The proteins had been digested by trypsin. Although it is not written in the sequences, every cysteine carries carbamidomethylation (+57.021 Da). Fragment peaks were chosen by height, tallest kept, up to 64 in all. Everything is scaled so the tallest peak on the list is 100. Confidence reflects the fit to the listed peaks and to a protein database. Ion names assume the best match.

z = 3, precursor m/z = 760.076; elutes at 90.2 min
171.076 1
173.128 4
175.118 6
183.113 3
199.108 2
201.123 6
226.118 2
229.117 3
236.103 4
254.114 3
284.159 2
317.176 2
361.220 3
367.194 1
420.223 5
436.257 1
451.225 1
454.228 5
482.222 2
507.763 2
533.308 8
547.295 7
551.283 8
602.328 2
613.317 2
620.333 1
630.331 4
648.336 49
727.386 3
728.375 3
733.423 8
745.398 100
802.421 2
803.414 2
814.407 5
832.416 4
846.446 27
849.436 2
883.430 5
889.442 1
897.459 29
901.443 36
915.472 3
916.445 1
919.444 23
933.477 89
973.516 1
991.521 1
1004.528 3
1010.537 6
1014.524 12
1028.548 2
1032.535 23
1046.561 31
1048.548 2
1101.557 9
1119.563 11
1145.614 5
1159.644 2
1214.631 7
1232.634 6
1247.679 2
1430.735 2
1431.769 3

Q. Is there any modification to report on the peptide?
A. Nope.

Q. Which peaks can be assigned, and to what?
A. 175.118 y1 +R, 361.220 y3 +SV, 547.295 y4 +W, 745.398 y6 +PT, 846.446 y7 +T, 933.477 y8 +S, 1046.561 y9 +L, 1159.644 y10 +I, 201.123 b2 +LS, 620.333 b6, 733.423 b7 +L, 1032.535 b10 +DPS, 1119.563 b11 +S, 630.331 y5-H2O, 727.386 y6-H2O, 728.375 y6-NH3, 915.472 y8-H2O, 916.445 y8-NH3, 1028.548 y9-H2O, 183.113 b2-H2O, 602.328 b6-H2O, 1014.524 b10-H2O, 1101.557 b11-H2O, 1214.631 b12-H2O, 173.128 a2, 199.108 int(TP), 226.118 int(PQ), 229.117 int(LD), 420.223 int(PPPQ), 436.257 int(PPQL), 454.228 int(PQLD), 533.308 int(PPPQL), 551.283 int(PPQLD), 648.336 int(PPPQLD)

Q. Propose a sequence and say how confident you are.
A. LSPPPQLDPSSILSTPTWSVR
Chance of being right: 99%

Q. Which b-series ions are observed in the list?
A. b2, b6, b7, b10 and b11.

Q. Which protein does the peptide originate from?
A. Glutamyl-tRNA amidotransferase complex subunit Gta3 domain-containing protein (SMACR_02394, A0A8S8ZHY7), residues 61 to 81.

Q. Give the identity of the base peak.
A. You are looking at y6 at m/z 745.398, which corresponds to the last 6 residues (PTWSVR), charge 1+.